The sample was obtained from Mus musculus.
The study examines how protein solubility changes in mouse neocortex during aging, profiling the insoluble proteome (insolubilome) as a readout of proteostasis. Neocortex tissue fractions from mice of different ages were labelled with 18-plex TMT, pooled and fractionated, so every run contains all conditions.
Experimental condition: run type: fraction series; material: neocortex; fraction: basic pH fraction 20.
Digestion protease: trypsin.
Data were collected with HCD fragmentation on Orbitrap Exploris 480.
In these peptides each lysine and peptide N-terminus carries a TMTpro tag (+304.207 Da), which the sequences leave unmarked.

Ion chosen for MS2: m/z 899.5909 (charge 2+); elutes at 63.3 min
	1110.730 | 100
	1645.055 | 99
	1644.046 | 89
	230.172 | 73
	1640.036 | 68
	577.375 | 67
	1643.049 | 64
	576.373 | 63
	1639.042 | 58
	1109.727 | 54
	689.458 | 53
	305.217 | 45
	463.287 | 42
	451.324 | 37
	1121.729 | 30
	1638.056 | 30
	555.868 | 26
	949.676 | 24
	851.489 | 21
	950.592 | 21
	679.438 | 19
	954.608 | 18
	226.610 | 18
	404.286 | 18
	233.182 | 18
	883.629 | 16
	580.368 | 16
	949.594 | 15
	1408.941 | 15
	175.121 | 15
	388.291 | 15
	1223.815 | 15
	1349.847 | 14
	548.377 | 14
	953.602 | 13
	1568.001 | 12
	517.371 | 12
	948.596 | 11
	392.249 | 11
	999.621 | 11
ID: SAIIPEKK - 99%
Formula: C64[13C]21H147N13[15N]6O21 | Intensity explained: 25% | Cleavages seen: 6 of 7 | Protein's organism: Mus musculus
Peak identities:
m/z 305.217: whole tag
m/z 392.249: b1
m/z 451.324: y1
m/z 463.287: b2
m/z 548.377: a3
m/z 576.373: b3
m/z 689.458: b4
m/z 883.629: y2
m/z 1109.727: y4